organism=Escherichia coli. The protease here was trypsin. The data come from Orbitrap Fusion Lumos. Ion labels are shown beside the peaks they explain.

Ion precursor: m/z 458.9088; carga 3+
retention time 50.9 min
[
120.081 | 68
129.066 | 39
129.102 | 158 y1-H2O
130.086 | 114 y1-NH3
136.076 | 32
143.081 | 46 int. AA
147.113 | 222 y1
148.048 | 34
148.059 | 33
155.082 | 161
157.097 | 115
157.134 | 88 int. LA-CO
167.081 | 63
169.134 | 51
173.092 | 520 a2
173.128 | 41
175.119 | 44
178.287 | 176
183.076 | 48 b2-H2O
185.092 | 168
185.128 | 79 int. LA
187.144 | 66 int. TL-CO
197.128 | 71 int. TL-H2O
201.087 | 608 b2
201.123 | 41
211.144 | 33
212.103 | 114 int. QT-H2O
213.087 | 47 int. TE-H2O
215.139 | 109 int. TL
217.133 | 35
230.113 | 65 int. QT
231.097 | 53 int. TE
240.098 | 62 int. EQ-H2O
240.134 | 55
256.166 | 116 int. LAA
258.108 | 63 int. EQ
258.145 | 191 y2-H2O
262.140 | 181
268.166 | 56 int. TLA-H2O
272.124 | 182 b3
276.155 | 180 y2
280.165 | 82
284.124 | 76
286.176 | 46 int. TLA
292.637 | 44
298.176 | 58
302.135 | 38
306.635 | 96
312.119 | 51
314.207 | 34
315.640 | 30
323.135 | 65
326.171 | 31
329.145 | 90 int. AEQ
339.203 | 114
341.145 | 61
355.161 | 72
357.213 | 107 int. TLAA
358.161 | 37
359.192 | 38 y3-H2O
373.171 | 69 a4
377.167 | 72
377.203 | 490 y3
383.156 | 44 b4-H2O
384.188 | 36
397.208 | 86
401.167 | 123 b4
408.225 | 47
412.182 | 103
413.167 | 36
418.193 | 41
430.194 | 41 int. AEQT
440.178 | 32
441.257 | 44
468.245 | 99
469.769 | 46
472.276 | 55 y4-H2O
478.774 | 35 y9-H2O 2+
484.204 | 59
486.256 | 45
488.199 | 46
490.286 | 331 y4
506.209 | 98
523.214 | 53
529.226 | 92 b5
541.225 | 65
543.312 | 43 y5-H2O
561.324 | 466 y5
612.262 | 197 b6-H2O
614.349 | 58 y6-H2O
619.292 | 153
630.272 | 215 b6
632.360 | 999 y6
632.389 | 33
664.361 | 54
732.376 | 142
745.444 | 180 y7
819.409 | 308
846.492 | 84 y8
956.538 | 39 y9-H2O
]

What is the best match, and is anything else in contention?
AEAEQTLAALTEK 99%

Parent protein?
UPF0381 protein YfcZ (yfcZ, P0AD33), residues 38 to 50.

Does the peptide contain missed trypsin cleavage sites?
Zero.

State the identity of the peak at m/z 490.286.
You are looking at y4 at m/z 490.286, which corresponds to the last 4 residues (LTEK), charge 1+.